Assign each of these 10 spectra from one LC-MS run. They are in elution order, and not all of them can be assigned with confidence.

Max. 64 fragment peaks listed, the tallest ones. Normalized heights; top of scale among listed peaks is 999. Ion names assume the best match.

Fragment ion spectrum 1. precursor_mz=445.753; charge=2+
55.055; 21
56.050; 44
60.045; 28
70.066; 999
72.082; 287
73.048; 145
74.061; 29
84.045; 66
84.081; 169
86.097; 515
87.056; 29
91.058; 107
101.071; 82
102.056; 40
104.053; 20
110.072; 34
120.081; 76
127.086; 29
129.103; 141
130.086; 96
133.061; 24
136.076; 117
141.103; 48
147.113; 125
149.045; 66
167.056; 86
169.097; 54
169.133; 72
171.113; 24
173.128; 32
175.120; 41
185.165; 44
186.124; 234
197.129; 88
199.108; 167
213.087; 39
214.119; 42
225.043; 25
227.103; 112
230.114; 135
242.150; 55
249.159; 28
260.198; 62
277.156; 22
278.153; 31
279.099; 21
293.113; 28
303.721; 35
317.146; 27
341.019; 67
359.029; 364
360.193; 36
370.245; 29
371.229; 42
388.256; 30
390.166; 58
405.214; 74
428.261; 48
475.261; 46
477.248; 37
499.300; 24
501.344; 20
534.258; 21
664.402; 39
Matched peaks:
m/z 147.113: y1
m/z 260.198: y2
m/z 388.256: y3
m/z 501.344: y4
m/z 664.402: y5
m/z 227.103: b2
m/z 390.166: b3
m/z 129.103: y1-H2O
m/z 130.086: y1-NH3
m/z 370.245: y3-H2O
m/z 371.229: y3-NH3
m/z 199.108: a2
m/z 242.150: IQ internal
m/z 249.159: YI-CO internal
m/z 277.156: YI internal
m/z 293.113: EY internal
m/z 405.214: YIQ internal
m/z 534.258: EYIQ internal
m/z 70.066: imm(P)
m/z 84.045: imm(E-H2O)
m/z 84.081: imm(K-NH3)
m/z 86.097: imm(L/I)
m/z 101.071: imm(Q)
m/z 102.056: imm(E)
m/z 136.076: imm(Y)
Top candidate: PEYIQIK
Estimated confidence: 0.75
Could also be: another sequence or form, 0.25

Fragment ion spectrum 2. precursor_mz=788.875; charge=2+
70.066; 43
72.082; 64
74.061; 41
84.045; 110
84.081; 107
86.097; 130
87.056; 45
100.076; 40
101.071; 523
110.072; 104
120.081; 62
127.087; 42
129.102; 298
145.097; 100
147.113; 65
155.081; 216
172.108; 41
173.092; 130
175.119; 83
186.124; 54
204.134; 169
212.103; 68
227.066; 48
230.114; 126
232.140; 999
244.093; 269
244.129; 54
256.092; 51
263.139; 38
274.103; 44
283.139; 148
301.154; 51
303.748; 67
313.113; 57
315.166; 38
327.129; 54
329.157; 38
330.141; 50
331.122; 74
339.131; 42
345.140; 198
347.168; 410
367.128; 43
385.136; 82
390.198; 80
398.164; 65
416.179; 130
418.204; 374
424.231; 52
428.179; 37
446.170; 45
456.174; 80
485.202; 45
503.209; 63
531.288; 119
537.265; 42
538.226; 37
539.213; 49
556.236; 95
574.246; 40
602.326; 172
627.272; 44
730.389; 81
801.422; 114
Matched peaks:
m/z 175.119: y1
m/z 232.140: y2
m/z 347.168: y3
m/z 418.204: y4
m/z 531.288: y5
m/z 602.326: y6
m/z 730.389: y7
m/z 801.422: y8
m/z 173.092: b2
m/z 301.154: b3
m/z 416.179: b4
m/z 503.209: b5
m/z 574.246: b6
m/z 329.157: y3-H2O
m/z 330.141: y3-NH3
m/z 155.081: b2-H2O
m/z 283.139: b3-H2O
m/z 398.164: b4-H2O
m/z 485.202: b5-H2O
m/z 556.236: b6-H2O
m/z 627.272: b7-H2O
m/z 145.097: a2
m/z 212.103: TQ-H2O internal
m/z 230.114: TQ internal
m/z 244.093: QN(deam) internal
m/z 256.092: N(deam)SA-H2O internal
m/z 274.103: N(deam)SA internal
m/z 313.113: QN(deam)S-H2O internal
m/z 327.129: TQN(deam)-H2O internal
m/z 331.122: QN(deam)S internal
m/z 345.140: TQN(deam) internal
m/z 74.061: imm(T)
m/z 84.045: imm(Q-NH3)
m/z 86.097: imm(L/I)
m/z 101.071: imm(Q)
Top candidate: ATQN(deam)SAAMAQALADGR
Estimated confidence: 0.99
Bond coverage: 13 of 15; Protein match: Conserved extracellular matrix binding protein (FTRO_0010590, A0A3F3GY40)

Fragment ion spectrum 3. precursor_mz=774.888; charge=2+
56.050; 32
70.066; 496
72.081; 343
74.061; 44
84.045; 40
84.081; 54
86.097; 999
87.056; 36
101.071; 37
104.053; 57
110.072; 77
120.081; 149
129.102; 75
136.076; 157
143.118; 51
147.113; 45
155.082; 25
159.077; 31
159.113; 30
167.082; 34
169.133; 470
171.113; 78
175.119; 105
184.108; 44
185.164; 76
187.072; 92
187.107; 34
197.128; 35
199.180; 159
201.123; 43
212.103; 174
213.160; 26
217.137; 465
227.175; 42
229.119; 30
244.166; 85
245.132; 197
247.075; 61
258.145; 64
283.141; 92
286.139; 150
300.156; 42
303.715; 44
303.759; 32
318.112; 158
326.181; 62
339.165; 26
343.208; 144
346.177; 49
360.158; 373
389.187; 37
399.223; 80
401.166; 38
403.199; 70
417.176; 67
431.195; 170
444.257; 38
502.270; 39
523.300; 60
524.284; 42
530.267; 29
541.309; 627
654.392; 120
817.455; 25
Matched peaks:
m/z 175.119: y1
m/z 343.208: y3
m/z 444.257: y4
m/z 541.309: y5
m/z 654.392: y6
m/z 817.455: y7
m/z 245.132: b2
m/z 360.158: b3
m/z 431.195: b4
m/z 530.267: b5
m/z 326.181: y3-NH3
m/z 523.300: y5-H2O
m/z 524.284: y5-NH3
m/z 217.137: a2
m/z 403.199: a4
m/z 502.270: a5
m/z 143.118: AV-CO internal
m/z 159.077: DA-CO internal
m/z 171.113: AV internal
m/z 187.072: DA internal
m/z 247.075: MD internal
m/z 286.139: DAV internal
m/z 318.112: MDA internal
m/z 401.166: DAVD internal
m/z 70.066: imm(P)
m/z 72.081: imm(V)
m/z 74.061: imm(T)
m/z 86.097: imm(L/I)
m/z 104.053: imm(M)
m/z 136.076: imm(Y)
Top candidate: LMDAVDSYIPTPAR
Estimated confidence: 0.99
Bond coverage: 10 of 13; Protein match: Elongation factor Tu (tuf, A0A3F3H228); Peptide ends: one end was not made by the enzyme

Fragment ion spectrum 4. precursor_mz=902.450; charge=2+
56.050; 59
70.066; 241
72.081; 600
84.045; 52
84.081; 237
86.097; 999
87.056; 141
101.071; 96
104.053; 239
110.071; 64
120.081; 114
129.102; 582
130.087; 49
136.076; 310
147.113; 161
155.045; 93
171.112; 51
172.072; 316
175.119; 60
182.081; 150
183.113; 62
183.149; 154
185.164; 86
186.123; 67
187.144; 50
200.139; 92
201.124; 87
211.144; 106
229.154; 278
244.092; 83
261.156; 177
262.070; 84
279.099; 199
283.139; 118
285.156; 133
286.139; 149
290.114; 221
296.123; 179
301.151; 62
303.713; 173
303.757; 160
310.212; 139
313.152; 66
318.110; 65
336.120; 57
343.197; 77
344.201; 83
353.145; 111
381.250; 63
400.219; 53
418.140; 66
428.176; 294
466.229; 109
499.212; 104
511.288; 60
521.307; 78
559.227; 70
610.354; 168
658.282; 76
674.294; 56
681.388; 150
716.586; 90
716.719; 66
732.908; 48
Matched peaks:
m/z 182.081: y1
m/z 296.123: y2
m/z 353.145: y3
m/z 466.229: y4
m/z 301.151: b3
m/z 511.288: b5
m/z 610.354: b6
m/z 681.388: b7
m/z 279.099: y2-NH3
m/z 336.120: y3-NH3
m/z 155.045: b2-H2O
m/z 283.139: b3-H2O
m/z 171.112: VA internal
m/z 172.072: GN internal
m/z 183.149: PI-CO internal
m/z 186.123: GK internal
m/z 211.144: PI internal
m/z 244.092: QD internal
m/z 285.156: IGN internal
m/z 310.212: PIV internal
m/z 313.152: PSQ internal
m/z 344.201: MVI internal
m/z 381.250: PIVA internal
m/z 428.176: PSQD internal
m/z 658.282: PSQDMV internal
m/z 70.066: imm(P)
m/z 72.081: imm(V)
m/z 84.045: imm(Q-NH3)
m/z 84.081: imm(K-NH3)
m/z 86.097: imm(L/I)
m/z 87.056: imm(N)
m/z 101.071: imm(Q)
m/z 104.053: imm(M)
m/z 136.076: imm(Y)
Top candidate: DGKPIVAPSQDMVIGNY
Estimated confidence: 0.99
Bond coverage: 8 of 16; Protein match: DNA-directed RNA polymerase subunit beta' (rpoC, A0A3F3H2A3); Peptide ends: one end was not made by the enzyme

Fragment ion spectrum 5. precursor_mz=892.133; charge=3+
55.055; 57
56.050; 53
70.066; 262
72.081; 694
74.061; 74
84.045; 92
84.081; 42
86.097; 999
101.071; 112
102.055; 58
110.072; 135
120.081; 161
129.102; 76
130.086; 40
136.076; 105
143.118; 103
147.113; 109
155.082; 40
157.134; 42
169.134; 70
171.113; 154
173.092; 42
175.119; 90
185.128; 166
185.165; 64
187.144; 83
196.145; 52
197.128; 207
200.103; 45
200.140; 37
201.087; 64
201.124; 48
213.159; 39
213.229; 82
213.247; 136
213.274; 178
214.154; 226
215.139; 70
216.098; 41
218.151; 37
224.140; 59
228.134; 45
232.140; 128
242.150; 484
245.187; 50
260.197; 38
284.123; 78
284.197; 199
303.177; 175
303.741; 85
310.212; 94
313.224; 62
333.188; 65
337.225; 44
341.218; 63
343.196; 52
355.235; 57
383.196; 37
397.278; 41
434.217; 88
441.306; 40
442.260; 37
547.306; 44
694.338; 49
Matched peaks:
m/z 175.119: y1
m/z 232.140: y2
m/z 303.177: y3
m/z 434.217: y4
m/z 547.306: y5
m/z 171.113: b2
m/z 242.150: b3
m/z 341.218: b4
m/z 224.140: b3-H2O
m/z 143.118: a2
m/z 214.154: a3
m/z 313.224: a4
m/z 155.082: PG internal
m/z 157.134: IA-CO internal
m/z 173.092: TA internal
m/z 185.128: IA internal
m/z 187.144: IT-CO internal
m/z 197.128: IT-H2O internal
m/z 200.103: AGA internal
m/z 201.087: AE internal
m/z 201.124: VT internal
m/z 215.139: IT internal
m/z 228.134: GAV internal
m/z 284.197: IAV internal
m/z 70.066: imm(P)
m/z 72.081: imm(V)
m/z 74.061: imm(T)
m/z 84.045: imm(E-H2O)
m/z 86.097: imm(L/I)
m/z 102.055: imm(E)
Top candidate: GIAVTN(deam)TPGANAGAVAETAITLMLMAGR with an M+2 precursor
Estimated confidence: 0.30
Could also be: GIAVTNTPGAN(deam)AGAVAETAITLMLMAGR with an M+2 precursor, 0.20; another sequence or form, 0.50

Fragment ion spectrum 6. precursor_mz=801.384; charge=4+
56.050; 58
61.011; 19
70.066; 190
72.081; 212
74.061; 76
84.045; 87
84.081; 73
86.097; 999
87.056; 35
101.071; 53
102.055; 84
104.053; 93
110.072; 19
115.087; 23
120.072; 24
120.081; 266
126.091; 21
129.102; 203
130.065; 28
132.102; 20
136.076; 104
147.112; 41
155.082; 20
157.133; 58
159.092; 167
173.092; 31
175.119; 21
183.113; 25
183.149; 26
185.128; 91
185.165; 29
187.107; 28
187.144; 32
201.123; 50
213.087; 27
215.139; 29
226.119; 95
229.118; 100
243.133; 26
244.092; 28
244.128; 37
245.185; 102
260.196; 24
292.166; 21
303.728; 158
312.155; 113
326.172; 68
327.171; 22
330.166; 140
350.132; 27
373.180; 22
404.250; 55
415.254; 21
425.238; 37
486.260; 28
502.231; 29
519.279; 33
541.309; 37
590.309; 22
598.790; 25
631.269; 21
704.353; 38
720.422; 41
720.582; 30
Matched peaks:
m/z 147.112: y1
m/z 74.061: y1++
m/z 260.196: y2
m/z 404.250: y4
m/z 519.279: y5
m/z 590.309: y6
m/z 704.353: y7
m/z 229.118: b2
m/z 330.166: b3
m/z 129.102: y1-H2O
m/z 312.155: b3-H2O
m/z 425.238: b4-H2O
m/z 201.123: a2
m/z 187.144: TL-CO internal
m/z 215.139: TL internal
m/z 226.119: PQ internal
m/z 243.133: EL internal
m/z 244.092: ADG internal
m/z 292.166: YK internal
m/z 502.231: PQFE internal
m/z 631.269: PQFEE internal
m/z 70.066: imm(P)
m/z 84.045: imm(E-H2O)
m/z 84.081: imm(K-NH3)
m/z 86.097: imm(L/I)
m/z 87.056: imm(N)
m/z 101.071: imm(Q)
m/z 102.055: imm(E)
m/z 104.053: imm(M)
m/z 120.081: imm(F)
m/z 136.076: imm(Y)
m/z 159.092: imm(W)
Top candidate: LDTLPQFEEWMNSYKPEELFNADGSLK with an M+1 precursor
Estimated confidence: 0.90
Bond coverage: 8 of 26; Protein match: Phosphoketolase (FTRO_0080320, A0A3F3H105)

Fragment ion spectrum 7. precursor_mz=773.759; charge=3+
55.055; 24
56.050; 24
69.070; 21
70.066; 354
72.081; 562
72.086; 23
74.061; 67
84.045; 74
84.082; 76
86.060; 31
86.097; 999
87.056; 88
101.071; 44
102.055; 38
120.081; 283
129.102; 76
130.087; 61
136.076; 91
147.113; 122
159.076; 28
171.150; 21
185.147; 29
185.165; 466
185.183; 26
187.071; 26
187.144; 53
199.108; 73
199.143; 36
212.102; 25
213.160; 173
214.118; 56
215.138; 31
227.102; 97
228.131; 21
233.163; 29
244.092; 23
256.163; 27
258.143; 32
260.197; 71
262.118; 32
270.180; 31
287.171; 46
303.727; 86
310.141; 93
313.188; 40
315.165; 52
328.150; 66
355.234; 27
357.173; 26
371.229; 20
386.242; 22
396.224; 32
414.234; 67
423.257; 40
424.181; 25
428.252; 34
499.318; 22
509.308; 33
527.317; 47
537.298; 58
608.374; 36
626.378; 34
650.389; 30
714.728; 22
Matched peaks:
m/z 147.113: y1
m/z 74.061: y1++
m/z 260.197: y2
m/z 423.257: y3
m/z 537.298: y4
m/z 650.389: y5
m/z 213.160: b2
m/z 270.180: b3
m/z 371.229: b4
m/z 428.252: b5
m/z 527.317: b6
m/z 626.378: b7
m/z 129.102: y1-H2O
m/z 130.087: y1-NH3
m/z 509.308: b6-H2O
m/z 608.374: b7-H2O
m/z 185.165: a2
m/z 159.076: GT internal
m/z 171.150: VV-CO internal
m/z 187.144: TL-CO internal
m/z 199.108: PE-CO internal
m/z 199.143: VV internal
m/z 212.102: NP internal
m/z 214.118: VN internal
m/z 215.138: TL internal
m/z 227.102: PE internal
m/z 244.092: NE internal
m/z 256.163: GVV internal
m/z 258.143: TGV internal
m/z 262.118: FN internal
m/z 310.141: PET-H2O internal
m/z 313.188: VVN internal
m/z 315.165: GTGV internal
m/z 328.150: PET internal
m/z 355.234: GVVV internal
m/z 70.066: imm(P)
m/z 72.081: imm(V)
m/z 84.045: imm(E-H2O)
m/z 84.082: imm(K-NH3)
m/z 86.097: imm(L/I)
m/z 87.056: imm(N)
m/z 102.055: imm(E)
m/z 120.081: imm(F)
m/z 136.076: imm(Y)
Top candidate: VIGTGVVVNPETLFNEINYLK
Estimated confidence: 0.99
Bond coverage: 11 of 20; Protein match: Adenylosuccinate synthetase (purA, A0ABN9YI06); Peptide ends: one end was not made by the enzyme

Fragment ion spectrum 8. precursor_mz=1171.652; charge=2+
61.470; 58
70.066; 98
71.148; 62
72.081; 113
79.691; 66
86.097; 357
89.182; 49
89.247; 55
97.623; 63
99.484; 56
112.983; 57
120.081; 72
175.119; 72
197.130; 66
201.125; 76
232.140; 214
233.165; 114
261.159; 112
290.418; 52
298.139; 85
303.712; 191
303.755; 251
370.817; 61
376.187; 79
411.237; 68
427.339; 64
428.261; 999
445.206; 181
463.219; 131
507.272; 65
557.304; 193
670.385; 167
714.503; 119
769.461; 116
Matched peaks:
m/z 175.119: y1
m/z 232.140: y2
m/z 428.261: y4
m/z 557.304: y5
m/z 670.385: y6
m/z 769.461: y7
m/z 261.159: b2
m/z 376.187: b3
m/z 463.219: b4
m/z 411.237: y4-NH3
m/z 445.206: b4-H2O
m/z 233.165: a2
m/z 197.130: PV internal
m/z 201.125: SI internal
m/z 70.066: imm(P)
m/z 72.081: imm(V)
m/z 86.097: imm(L/I)
m/z 120.081: imm(F)
Top candidate: LFDSIEAATNLAGGLVVLEPVGR with an M+1 precursor
Estimated confidence: 0.85
Could also be: another sequence or form, 0.15
Bond coverage: 9 of 22; Protein match: UvrABC system protein A (uvrA, A0ABN9YX64)

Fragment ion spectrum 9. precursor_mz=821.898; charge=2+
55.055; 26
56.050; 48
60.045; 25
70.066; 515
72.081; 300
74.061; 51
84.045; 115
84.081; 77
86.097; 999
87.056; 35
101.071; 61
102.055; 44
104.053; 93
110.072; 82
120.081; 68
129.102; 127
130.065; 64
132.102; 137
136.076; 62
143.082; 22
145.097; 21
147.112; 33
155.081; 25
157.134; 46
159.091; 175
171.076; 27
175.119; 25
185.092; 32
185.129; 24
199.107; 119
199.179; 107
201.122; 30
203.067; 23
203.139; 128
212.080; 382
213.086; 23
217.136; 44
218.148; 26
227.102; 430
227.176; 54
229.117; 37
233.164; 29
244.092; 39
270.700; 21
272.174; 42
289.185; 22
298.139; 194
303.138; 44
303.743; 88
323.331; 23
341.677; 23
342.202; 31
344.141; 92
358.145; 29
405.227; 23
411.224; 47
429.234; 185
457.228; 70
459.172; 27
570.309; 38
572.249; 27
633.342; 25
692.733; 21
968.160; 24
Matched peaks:
m/z 132.102: y1
m/z 203.139: y2
m/z 429.234: y4
m/z 227.176: b2
m/z 342.202: b3
m/z 457.228: b4
m/z 570.309: b5
m/z 185.129: y2-H2O
m/z 411.224: y4-H2O
m/z 199.179: a2
m/z 199.107: PE-CO internal
m/z 201.122: ID-CO internal
m/z 227.102: PE internal
m/z 229.117: ID internal
m/z 298.139: PEA internal
m/z 459.172: DDLD internal
m/z 70.066: imm(P)
m/z 84.045: imm(E-H2O)
m/z 86.097: imm(L/I)
m/z 102.055: imm(E)
m/z 159.091: imm(W)
Top candidate: LIDDLDDLDWPEAI
Estimated confidence: 0.85
Could also be: another sequence or form, 0.15
Bond coverage: 7 of 13; Protein match: Leucine--tRNA ligase (leuS, A0ABN9YPF6); Peptide ends: one end was not made by the enzyme

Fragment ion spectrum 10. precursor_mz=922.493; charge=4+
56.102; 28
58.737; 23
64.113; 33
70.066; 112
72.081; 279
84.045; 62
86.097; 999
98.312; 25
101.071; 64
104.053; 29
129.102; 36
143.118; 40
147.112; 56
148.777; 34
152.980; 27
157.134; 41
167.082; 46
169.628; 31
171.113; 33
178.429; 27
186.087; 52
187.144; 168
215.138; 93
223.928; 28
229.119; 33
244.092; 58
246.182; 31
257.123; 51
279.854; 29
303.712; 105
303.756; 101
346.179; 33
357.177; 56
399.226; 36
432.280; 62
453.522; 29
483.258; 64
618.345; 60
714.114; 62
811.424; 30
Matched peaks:
m/z 147.112: y1
m/z 246.182: y2
m/z 432.280: y4
m/z 618.345: y6
m/z 215.138: b2
m/z 346.179: b3
m/z 129.102: y1-H2O
m/z 187.144: a2
m/z 143.118: LG-CO internal
m/z 171.113: LG internal
m/z 186.087: AN internal
m/z 229.119: DL internal
m/z 244.092: QD internal
m/z 257.123: GQA internal
m/z 357.177: QDL internal
m/z 399.226: VAID internal
m/z 483.258: PSLGQ internal
m/z 70.066: imm(P)
m/z 72.081: imm(V)
m/z 84.045: imm(Q-NH3)
m/z 86.097: imm(L/I)
m/z 101.071: imm(Q)
m/z 104.053: imm(M)
Top candidate: TIMANFQDLPSLGQASVDQIVAIDGIGQAIADSVVK with an M+2 precursor
Estimated confidence: 0.55
Could also be: another sequence or form, 0.45

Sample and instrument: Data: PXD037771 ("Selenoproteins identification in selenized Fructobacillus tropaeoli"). Sample organism: Fructobacillus tropaeoli. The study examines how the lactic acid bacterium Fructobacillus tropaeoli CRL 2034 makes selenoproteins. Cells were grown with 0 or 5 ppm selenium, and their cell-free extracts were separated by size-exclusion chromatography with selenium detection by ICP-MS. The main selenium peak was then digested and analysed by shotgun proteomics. Experimental condition: strain: CRL 2034; material: cell-free extract; medium: MRSf; time: 24 h growth; extract: size-exclusion chromatography selenium peak fraction, trypsin digest. enzyme=trypsin. Mass spectrometer: Q Exactive HF. Fragmentation method: HCD.